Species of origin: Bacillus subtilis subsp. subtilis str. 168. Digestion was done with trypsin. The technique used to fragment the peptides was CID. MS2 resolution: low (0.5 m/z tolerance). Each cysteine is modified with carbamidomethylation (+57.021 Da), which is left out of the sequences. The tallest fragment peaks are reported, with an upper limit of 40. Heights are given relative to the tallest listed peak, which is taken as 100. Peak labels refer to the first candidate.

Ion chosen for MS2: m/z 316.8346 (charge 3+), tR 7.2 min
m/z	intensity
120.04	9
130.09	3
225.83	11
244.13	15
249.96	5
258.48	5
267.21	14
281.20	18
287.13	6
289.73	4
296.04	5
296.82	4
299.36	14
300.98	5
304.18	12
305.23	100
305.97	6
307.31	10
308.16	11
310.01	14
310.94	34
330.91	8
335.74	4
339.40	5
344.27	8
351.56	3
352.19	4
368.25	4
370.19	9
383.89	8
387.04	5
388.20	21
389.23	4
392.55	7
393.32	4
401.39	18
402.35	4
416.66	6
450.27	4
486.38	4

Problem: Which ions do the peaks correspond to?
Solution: 310.94 precursor-H2O+++; 388.20 y4; 401.39 y7++; 281.20 b4++; 244.13 y2; 310.01 b5++; 304.18 b2; 120.04 immonium F; 344.27 b6-H2O++; 389.23 y4 isotope

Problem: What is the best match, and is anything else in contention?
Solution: FREQGSPK - very high, 99%

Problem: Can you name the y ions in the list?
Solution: y2, y4 and y7.

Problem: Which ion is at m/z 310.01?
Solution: Ion: b5++. m/z: 310.01. Corresponds to the first 5 residues (FREQG), charge 2+.

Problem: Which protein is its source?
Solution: Ribosome hibernation promotion factor (yvyD, P28368), residues 99 to 106.

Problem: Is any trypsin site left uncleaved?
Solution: Missed cleavages: 1; C-terminal to R2.